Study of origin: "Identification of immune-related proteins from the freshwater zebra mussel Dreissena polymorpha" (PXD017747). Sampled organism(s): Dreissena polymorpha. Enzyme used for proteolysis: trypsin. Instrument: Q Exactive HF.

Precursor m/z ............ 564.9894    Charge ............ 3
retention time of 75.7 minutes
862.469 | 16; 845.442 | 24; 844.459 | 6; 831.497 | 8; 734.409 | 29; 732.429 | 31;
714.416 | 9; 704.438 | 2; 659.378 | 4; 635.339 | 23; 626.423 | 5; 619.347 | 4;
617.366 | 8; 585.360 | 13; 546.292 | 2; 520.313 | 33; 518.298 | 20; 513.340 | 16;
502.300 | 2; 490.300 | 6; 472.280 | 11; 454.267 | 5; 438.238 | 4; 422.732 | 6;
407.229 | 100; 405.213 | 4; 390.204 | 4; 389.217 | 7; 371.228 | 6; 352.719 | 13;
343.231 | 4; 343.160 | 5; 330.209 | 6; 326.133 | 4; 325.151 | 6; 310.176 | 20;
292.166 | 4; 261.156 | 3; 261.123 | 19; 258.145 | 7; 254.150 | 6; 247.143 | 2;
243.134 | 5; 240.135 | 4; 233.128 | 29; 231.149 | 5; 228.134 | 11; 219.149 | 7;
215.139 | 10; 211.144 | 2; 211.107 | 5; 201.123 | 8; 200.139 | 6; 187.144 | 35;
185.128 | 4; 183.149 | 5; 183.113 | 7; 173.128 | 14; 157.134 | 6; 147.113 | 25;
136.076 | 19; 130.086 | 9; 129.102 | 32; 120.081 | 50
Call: TLKELFVQVDLPYK
How sure: high, 99%
Mods: none
Molecular formula: C81H129N17O22
Share of listed intensity explained: 83%
Measured neutral mass: 1691.946 Da
Order not fixed by the main ion series: T1-L2
Matched peaks: {"120.081": "immonium F", "129.102": "y(1)-H2O", "130.086": "y(1)-NH3", "136.076": "immonium Y", "147.113": "y(1)", "183.149": "int LP-CO", "187.144": "a(2)", "200.139": "int VQ-CO", "211.144": "int LP", "215.139": "b(2)", "219.149": "int FV-CO", "228.134": "int VQ", "233.128": "int PY-CO", "240.135": "int KE-H2O", "243.134": "int EL", "247.143": "int FV", "258.145": "int KE", "261.123": "int PY", "292.166": "y(2)-H2O", "310.176": "y(2)", "343.160": "int QVD", "343.231": "b(3)", "371.228": "int LKE", "389.217": "y(3)-H2O", "390.204": "y(3)-NH3", "407.229": "y(3)", "422.732": "y(7)-H2O^2", "454.267": "b(4)-H2O", "472.280": "b(4)", "502.300": "y(4)-H2O", "518.298": "int KELF", "520.313": "y(4)", "546.292": "y(9)-NH3^2", "585.360": "b(5)", "635.339": "y(5)", "704.438": "a(6)", "714.416": "b(6)-H2O", "732.429": "b(6)", "734.409": "y(6)", "831.497": "b(7)", "844.459": "y(7)-H2O", "845.442": "y(7)-NH3", "862.469": "y(7)"}